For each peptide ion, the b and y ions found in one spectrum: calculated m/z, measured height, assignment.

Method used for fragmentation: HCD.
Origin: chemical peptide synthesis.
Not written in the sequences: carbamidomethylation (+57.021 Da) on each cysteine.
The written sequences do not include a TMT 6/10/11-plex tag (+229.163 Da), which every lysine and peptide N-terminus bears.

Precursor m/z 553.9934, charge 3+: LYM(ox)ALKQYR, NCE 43
* m/z 343.254, intensità 100.0 [b1+]
* m/z 175.119, intensità 83.0 [y1+]
* m/z 506.318, intensità 66.0 [b2+]
* m/z 504.314, intensità 36.0 [y6++]
* m/z 338.182, intensità 15.0 [y2+]
* m/z 466.241, intensità 15.0 [y3+]
* m/z 653.353, intensità 12.0 [b3+]
* m/z 468.795, intensità 10.0 [y5++]
* m/z 724.390, intensità 10.0 [b4+]
* m/z 412.253, intensità 8.0 [y4++]
* m/z 823.499, intensità 8.0 [y4+]
* m/z 1007.620, intensità 5.0 [y6+]
* m/z 597.870, intensità 4.0 [b6++]
* m/z 936.583, intensità 4.0 [y5+]

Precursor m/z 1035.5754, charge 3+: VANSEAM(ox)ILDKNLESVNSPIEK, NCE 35
* m/z 715.455, intensità 100.0 [y4+]
* m/z 376.276, intensità 87.0 [y1+]
* m/z 908.533, intensità 71.7 [y12++]
* m/z 329.239, intensità 60.9 [b1+]
* m/z 916.530, intensità 56.5 [y6+]
* m/z 400.276, intensità 52.2 [b2+]
* m/z 505.318, intensità 45.7 [y2+]
* m/z 802.487, intensità 45.7 [y5+]
* m/z 730.393, intensità 43.5 [b5+]
* m/z 1102.631, intensità 41.3 [y8+]
* m/z 801.430, intensità 39.1 [b6+]
* m/z 514.319, intensità 26.1 [b3+]
* m/z 1015.599, intensità 21.7 [y7+]
* m/z 1231.673, intensità 21.7 [y9+]
* m/z 601.351, intensità 19.6 [b4+]
* m/z 966.046, intensità 15.2 [y13++]
* m/z 1344.757, intensità 15.2 [y10+]
* m/z 948.466, intensità 13.0 [b7+]
* m/z 1022.588, intensità 13.0 [y14++]
* m/z 1289.661, intensità 13.0 [b10+]
* m/z 1458.800, intensità 13.0 [y11+]
* m/z 1079.130, intensità 10.9 [y15++]
* m/z 937.526, intensità 8.7 [b13++]
* m/z 1002.048, intensità 8.7 [b14++]
* m/z 618.402, intensità 6.5 [y3+]
* m/z 880.984, intensità 6.5 [b12++]

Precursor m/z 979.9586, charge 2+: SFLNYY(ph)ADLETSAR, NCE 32
* m/z 676.362, intensità 100.0 [y6+]
* m/z 464.271, intensità 56.0 [b2+]
* m/z 577.355, intensità 49.0 [b3+]
* m/z 1283.555, intensità 49.0 [b8+]
* m/z 317.202, intensità 45.0 [b1+]
* m/z 434.236, intensità 44.0 [y4+]
* m/z 691.398, intensità 42.0 [b4+]
* m/z 175.119, intensità 36.0 [y1+]
* m/z 854.461, intensità 25.0 [b5+]
* m/z 1382.562, intensità 23.0 [y11+]
* m/z 1268.520, intensità 19.0 [y10+]
* m/z 1495.646, intensità 17.0 [y12+]
* m/z 1097.491, intensità 15.0 [b6+]
* m/z 333.188, intensità 13.0 [y3+]
* m/z 1105.456, intensità 13.0 [y9+]
* m/z 1525.681, intensità 13.0 [b10+]
* m/z 1642.715, intensità 12.0 [y13+]
* m/z 862.427, intensità 10.0 [y8+]
* m/z 246.156, intensità 9.0 [y2+]
* m/z 563.278, intensità 9.0 [y5+]
* m/z 1396.639, intensità 8.0 [b9+]
* m/z 791.389, intensità 7.0 [y7+]
* m/z 1168.528, intensità 7.0 [b7+]
* m/z 1784.798, intensità 5.0 [b13+]
* m/z 1626.729, intensità 3.0 [b11+]